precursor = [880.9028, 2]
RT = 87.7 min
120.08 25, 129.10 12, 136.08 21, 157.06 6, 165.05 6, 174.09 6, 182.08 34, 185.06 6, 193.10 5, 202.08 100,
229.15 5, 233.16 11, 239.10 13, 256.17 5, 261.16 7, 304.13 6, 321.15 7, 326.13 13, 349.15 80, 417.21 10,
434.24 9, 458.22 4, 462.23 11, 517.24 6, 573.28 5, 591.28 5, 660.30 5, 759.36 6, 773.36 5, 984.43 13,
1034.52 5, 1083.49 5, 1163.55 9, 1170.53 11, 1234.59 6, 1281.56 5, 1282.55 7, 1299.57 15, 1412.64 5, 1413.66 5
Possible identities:
1. SNFIESVKEEASNSGY, probability 99%
Modified residues: none
Precursor error: +0.6 ppm
Intensity explained: 88%
Bonds covered: 12 of 15
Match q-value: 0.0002
Protein's organism: Homo sapiens
Stretches of unproven order: S1-N2, K8-E9, S12-N13
Identified fragments: 182.08 y1; 239.10 y2; 326.13 y3; 984.43 y9; 1083.49 y10; 1170.53 y11; 1299.57 y12; 1412.64 y13; 202.08 b2; 349.15 b3; 462.23 b4; 591.28 b5; 1034.52 b9; 1163.55 b10; 1234.59 b11; 1281.56 y12-H2O; 185.06 b2-NH3; 660.30 b6-H2O; 759.36 b7-H2O; 573.28 b10-H2O²⁺; 174.09 a2; 321.15 a3; 434.24 a4; 233.16 internal FI-CO; 261.16 internal FI; 458.22 internal KEEA; 120.08 immonium F; 136.08 immonium Y; 1282.55 y12-H2O+i; 1413.66 y13+i

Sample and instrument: Source species: Homo sapiens. Digestion of the proteins employed chymotrypsin. These are HCD spectra acquired on Q Exactive Plus.